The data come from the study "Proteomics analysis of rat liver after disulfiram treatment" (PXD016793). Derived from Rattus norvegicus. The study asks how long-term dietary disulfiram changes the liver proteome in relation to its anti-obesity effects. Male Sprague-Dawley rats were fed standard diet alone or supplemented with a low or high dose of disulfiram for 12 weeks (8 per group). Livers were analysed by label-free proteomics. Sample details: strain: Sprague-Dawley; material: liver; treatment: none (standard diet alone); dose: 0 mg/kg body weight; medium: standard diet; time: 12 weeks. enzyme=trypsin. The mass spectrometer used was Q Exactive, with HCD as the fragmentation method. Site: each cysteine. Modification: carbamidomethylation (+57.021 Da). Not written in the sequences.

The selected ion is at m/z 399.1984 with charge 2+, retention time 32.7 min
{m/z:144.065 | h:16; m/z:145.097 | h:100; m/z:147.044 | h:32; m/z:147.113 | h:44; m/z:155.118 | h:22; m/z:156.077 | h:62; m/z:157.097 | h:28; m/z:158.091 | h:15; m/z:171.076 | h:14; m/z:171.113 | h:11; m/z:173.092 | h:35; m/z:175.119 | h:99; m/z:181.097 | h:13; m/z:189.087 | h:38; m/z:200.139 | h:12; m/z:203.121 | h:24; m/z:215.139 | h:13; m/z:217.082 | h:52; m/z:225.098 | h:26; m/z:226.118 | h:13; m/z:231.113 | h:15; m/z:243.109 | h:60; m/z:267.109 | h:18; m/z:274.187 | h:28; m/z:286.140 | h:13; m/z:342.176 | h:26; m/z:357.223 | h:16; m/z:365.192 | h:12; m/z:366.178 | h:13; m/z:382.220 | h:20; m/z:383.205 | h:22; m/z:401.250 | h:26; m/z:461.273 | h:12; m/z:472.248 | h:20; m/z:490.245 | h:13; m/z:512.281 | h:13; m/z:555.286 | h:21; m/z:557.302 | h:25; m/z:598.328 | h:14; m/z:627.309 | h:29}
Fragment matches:
ion	m/z
y_1	147.113
y_5	555.286
b_2	243.109
b_3	342.176
b_2-H2O	225.098
b_4-H2O^2+	231.113
Proposed peptide: NQVHGDK
Probability correct: 0.75
Observed mass: 796.382 Da